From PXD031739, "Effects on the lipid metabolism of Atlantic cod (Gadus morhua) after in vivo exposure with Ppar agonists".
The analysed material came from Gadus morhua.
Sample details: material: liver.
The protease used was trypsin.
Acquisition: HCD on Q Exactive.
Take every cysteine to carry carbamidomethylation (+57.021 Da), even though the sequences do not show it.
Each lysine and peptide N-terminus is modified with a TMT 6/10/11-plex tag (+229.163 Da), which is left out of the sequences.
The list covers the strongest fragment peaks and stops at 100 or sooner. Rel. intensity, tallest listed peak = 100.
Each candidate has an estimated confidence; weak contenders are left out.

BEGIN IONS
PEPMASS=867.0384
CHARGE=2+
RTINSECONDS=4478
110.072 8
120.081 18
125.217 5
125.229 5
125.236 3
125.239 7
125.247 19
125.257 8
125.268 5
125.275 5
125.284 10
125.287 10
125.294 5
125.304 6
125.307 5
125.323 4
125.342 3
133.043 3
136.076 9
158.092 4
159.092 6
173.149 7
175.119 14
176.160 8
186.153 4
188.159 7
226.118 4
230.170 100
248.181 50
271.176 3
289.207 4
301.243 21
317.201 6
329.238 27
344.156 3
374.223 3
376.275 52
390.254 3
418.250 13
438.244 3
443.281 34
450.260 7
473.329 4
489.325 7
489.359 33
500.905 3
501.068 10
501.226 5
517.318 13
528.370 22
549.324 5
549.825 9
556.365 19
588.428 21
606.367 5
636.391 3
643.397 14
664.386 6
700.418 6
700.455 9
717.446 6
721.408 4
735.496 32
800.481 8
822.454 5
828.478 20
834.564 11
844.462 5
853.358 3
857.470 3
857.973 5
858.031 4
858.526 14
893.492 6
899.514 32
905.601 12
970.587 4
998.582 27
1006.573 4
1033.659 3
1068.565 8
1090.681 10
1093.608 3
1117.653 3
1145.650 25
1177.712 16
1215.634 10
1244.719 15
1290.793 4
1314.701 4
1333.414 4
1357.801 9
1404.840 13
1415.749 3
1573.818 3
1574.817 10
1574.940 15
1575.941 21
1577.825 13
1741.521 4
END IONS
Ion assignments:
120.081: immonium F
230.170: tag ion
301.243: a_1
329.238: b_1
344.156: internal-SGQA
376.275: y_1
443.281: b_2
489.359: y_2
528.370: a_3
556.365: b_3
588.428: y_3
643.397: b_4
700.418: b_5
735.496: y_4
800.481: a_6
828.478: b_6
834.564: y_5
858.031: prec-H2O 2+
858.526: prec-NH3 2+
899.514: b_7
905.601: y_6
970.587: a_8
998.582: b_8
1033.659: y_7
1090.681: y_8
1117.653: a_9
1145.650: b_9
1177.712: y_9
1244.719: b_10
1290.793: y_10
1357.801: b_11
1404.840: y_11
Proposed peptides:
  VNISGQAVFVLK - very strong, 99%
Modified residues: only the fixed ones | Precursor mass error: -1.8 ppm | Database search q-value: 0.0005 | Protein match: Phenazine biosynthesis-like domain-containing protein (pbld, A0A8C5B6Y4) | Residues whose order the peaks leave open: none
Another precursor seems to contribute: STVFGTALSYTSLR, 2+, precursor 866.48. Ions: y_1 175.119, b_2 418.250, b_3 517.318, b_4 664.386, b_5 721.408, b_6 822.454, b_7 893.492, b_8 1006.573, y_10 1068.565, b_9 1093.608, y_11 1215.634, y_12 1314.701, y_13 1415.749